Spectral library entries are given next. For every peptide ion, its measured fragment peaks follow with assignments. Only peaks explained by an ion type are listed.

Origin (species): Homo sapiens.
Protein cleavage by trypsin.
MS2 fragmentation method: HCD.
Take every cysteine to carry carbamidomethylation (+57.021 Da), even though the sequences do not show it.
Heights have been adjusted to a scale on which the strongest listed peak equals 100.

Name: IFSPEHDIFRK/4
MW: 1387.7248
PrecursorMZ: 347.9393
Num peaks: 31
102.055 1 E immonium
110.071 12 H immonium
120.081 100 F immonium
129.102 6 y1-H2O+
147.112 2 y1+
157.097 5 SP-CO internal
185.092 2 SP internal
199.108 5 PE-CO internal
207.112 24 FS-CO internal
227.102 4 PE internal
233.164 25 a2+
235.108 8 FS internal
249.096 2 EH-H2O internal
253.092 3 HD internal
261.159 6 b2+
267.109 2 EH internal
364.163 2 PEH internal
376.863 3 y9+++
408.229 20 y6++
450.281 7 y3+
463.746 6 y7-H2O++
472.751 6 y7++
479.186 4 PEHD internal
512.271 3 y8-H2O++
521.277 33 y8++
555.791 1 y9-H2O++
563.367 5 y4+
564.793 17 y9++
678.392 10 y5+
815.450 7 y6+
944.484 3 y7+
How sure: almost certain, 99%

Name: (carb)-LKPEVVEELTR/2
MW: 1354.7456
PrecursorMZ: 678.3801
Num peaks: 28
129.102 86 a1+
157.098 1 b1+
175.119 5 y1+
199.108 7 PE-CO internal
227.103 14 PE internal
259.140 1 y2-NH3+
268.165 9 b2-NH3+
276.167 1 y2+
285.191 1 b2+
326.171 10 PEV internal
389.251 5 y3+
425.239 3 PEVV internal
518.293 7 y4+
527.282 1 y9-H2O++
536.288 10 y9++
554.281 2 PEVVE internal
591.821 1 y10-NH3++
600.335 5 y10++
647.335 9 y5+
669.870 1 p-NH3++
683.324 2 PEVVEE internal
746.404 15 y6+
845.472 20 y7+
956.502 2 y8-H2O+
974.515 13 y8+
1053.554 1 y9-H2O+
1054.546 2 y9-NH3+
1071.568 100 y9+
How sure: almost certain, 99%

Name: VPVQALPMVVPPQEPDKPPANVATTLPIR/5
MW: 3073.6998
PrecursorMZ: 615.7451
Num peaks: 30
169.097 13 PA internal
169.133 14 a2+
175.119 31 y1+
186.123 39 NV-CO internal
197.128 16 b2+
214.118 15 NV internal
226.118 24 PQ internal
323.170 17 PPQ internal
325.188 25 PVQ internal
341.181 22 PDK internal
355.159 16 PQE internal
368.228 23 y3-NH3+
385.254 56 y3+
396.222 33 PVQA internal
452.212 35 PPQE internal
495.291 27 b5+
498.338 20 y4+
509.307 46 PVQAL internal
599.384 36 y5+
608.378 68 b6+
625.367 27 y12++
664.289 13 PPQEPD internal
681.037 70 y19+++
700.434 100 y6+
771.472 49 y7+
795.458 13 y15++
836.466 81 b8+
935.535 56 b9+
1034.603 15 b10+
1249.719 21 y12+
How sure: almost certain, 99%

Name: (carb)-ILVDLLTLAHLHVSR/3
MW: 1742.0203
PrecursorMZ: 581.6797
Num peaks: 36
129.102 95 a1+
157.097 100 b1+
175.118 22 y1+
185.164 23 LV-CO internal
199.180 24 LL-CO internal
201.123 21 DL-CO internal
213.159 6 LV internal
215.139 4 LT internal
227.175 21 LL internal
229.118 19 DL internal
262.150 8 y2+
270.180 62 b2+
328.185 48 LVD internal
342.201 8 DLL internal
361.218 17 y3+
369.246 6 b3+
374.712 9 y6++
410.233 6 y7++
441.270 9 LVDL internal
443.246 5 DLLT internal
466.773 15 y8++
498.279 42 y4+
517.298 40 y9++
573.841 29 y10++
611.362 38 y5+
630.379 30 y11++
678.885 5 y12-H2O++
687.893 58 y12++
728.427 5 y13-H2O++
737.430 52 y13++
748.418 54 y6+
793.963 25 y14++
819.456 67 y7+
932.543 45 y8+
1033.588 67 y9+
1146.658 17 y10+
How sure: almost certain, 99%

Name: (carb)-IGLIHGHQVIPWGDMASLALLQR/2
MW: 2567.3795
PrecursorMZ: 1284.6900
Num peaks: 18
129.102 6 a1+
175.119 9 y1+
214.118 4 b2+
327.202 15 b3+
577.346 5 b5+
882.457 7 b8-NH3+
998.563 17 b9+
1002.564 27 y9+
1065.046 30 y19++
1111.643 33 b10+
1174.621 17 y11+
1206.638 17 y22++
1276.192 38 p-NH3++
1457.754 100 y13+
1570.842 25 y14+
1797.954 16 y16+
1935.032 7 y17+
1992.024 21 y18+
How sure: almost certain, 99%